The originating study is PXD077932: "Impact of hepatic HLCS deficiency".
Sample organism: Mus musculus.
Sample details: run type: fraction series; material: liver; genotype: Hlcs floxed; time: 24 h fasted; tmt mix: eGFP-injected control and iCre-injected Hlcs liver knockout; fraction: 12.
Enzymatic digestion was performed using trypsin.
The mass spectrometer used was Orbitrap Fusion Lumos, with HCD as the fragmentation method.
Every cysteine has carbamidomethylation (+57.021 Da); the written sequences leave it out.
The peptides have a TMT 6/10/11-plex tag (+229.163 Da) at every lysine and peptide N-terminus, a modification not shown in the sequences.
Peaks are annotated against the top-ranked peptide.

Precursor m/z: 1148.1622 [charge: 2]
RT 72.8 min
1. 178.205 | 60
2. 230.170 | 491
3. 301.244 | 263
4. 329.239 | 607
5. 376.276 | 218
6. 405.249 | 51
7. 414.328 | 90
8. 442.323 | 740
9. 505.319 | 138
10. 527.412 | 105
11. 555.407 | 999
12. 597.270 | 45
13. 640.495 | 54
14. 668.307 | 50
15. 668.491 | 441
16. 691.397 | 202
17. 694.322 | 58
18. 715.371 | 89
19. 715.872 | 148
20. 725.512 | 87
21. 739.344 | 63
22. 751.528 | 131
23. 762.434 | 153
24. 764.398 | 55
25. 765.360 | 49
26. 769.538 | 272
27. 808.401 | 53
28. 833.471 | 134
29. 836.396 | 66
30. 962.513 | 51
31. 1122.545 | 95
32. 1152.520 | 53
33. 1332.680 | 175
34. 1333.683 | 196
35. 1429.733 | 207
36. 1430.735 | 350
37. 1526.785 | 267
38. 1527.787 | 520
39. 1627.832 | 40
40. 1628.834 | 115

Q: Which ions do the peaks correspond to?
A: [(376.28, "y1 +K"), (505.32, "y2 +E"), (691.40, "y3 +W"), (762.43, "y4 +A"), (833.47, "y5 +A"), (962.51, "y6 +E"), (1122.55, "y7 +C"), (1332.68, "y9 +PL"), (1429.73, "y10 +P"), (715.37, "y10++"), (1526.79, "y11 +P"), (1627.83, "y12 +T"), (329.24, "b1 +V"), (442.32, "b2 +I"), (555.41, "b3 +L"), (668.49, "b4 +I"), (769.54, "b5 +T"), (751.53, "b5-H2O"), (301.24, "a1"), (414.33, "a2"), (527.41, "a3"), (640.50, "a4"), (405.25, "PPPL internal"), (597.27, "PPLCE internal"), (668.31, "PPLCEA internal"), (694.32, "PPPLCE internal"), (230.17, "whole tag"), (715.87, "y10++ iso1"), (1333.68, "y9 iso1"), (1430.74, "y10 iso1")]

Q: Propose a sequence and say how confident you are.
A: VILITPPPLCEAAWEK (confidence 99%)

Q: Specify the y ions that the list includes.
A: y1, y2, y3, y4, y5, y6, y7, y9, y10, y11 and y12.

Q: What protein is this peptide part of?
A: Isoamyl acetate-hydrolyzing esterase 1 homolog (Iah1, Q9DB29), residues 128 to 143.

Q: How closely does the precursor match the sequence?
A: theoretical_mz=1148.1630; error=-0.7 ppm.